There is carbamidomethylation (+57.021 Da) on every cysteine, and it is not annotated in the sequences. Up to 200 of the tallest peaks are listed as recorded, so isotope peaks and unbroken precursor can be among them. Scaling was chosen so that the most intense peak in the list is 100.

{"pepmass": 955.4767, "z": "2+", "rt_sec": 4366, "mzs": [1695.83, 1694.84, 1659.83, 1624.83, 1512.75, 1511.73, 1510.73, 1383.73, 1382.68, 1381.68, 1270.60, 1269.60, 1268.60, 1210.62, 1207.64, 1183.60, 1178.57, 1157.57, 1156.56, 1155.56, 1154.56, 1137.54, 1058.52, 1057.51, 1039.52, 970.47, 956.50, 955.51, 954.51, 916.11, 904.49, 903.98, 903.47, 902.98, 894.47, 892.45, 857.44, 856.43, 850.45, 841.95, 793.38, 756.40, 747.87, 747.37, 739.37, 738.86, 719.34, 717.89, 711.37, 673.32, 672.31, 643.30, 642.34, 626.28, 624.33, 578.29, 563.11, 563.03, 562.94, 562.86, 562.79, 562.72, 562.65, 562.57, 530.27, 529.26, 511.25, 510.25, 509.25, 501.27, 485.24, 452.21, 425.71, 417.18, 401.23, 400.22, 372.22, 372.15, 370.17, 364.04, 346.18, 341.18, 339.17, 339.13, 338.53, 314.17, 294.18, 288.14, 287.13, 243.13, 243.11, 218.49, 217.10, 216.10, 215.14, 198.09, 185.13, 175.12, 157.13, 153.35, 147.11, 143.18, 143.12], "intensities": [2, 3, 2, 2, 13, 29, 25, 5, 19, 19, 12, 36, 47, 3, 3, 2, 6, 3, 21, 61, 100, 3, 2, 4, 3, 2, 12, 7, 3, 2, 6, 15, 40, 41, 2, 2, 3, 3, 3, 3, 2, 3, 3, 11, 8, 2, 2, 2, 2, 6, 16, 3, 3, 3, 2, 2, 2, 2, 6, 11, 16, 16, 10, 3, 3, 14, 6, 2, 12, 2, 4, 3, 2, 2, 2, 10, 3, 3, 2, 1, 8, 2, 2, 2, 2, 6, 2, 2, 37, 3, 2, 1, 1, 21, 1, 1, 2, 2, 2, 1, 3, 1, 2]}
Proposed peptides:
  SQAIELNPSNAIYYGNR - 99%
PTMs: none
Molecular formula: C83H128N24O28
Theoretical neutral mass: 1908.9330 Da
Intensity explained: 66%
Protein: Serine/threonine-protein phosphatase 5 (PPP5C, P53041)
Location: 52-68
Taxon: Homo sapiens
Identified fragments:
mz,ion
157.13,int AI-CO
175.12,y1
185.13,int AI
198.09,b2-H2O
215.14,int IE-CO
216.10,b2
217.10,b2 isotope
243.13,int IE
287.13,b3
288.14,b3 isotope
314.17,int AIE
346.18,y3
370.17,int PSNA
372.22,a4
400.22,b4
401.23,b4 isotope
501.27,a5
509.25,y4
510.25,y4 isotope
511.25,b5-H2O
529.26,b5
624.33,b6-H2O
642.34,b6
672.31,y5
673.32,y5 isotope
739.37,b7-NH3
756.40,b7
856.43,y7
970.47,y8
1057.51,y9
1058.52,y9 isotope
1137.54,y10-NH3
1154.56,y10
1155.56,y10 isotope
1156.56,y10 2nd isotope
1157.57,y10 3rd isotope
1268.60,y11
1269.60,y11 isotope
1270.60,y11 2nd isotope
1381.68,y12
1382.68,y12 isotope
1510.73,y13
1511.73,y13 isotope
1512.75,y13 2nd isotope
1694.84,y15
1695.83,y15 isotope

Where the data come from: Sampled organism(s): Homo sapiens. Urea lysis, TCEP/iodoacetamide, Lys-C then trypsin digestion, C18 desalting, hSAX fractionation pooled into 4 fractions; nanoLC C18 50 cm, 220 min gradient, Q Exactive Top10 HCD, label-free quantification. Recorded for this sample: strain: NB4; material: cells; medium: RPMI-1640; method: label-free nanoLC-MS/MS, Q Exactive, Top10 HCD. Fragmentation = HCD.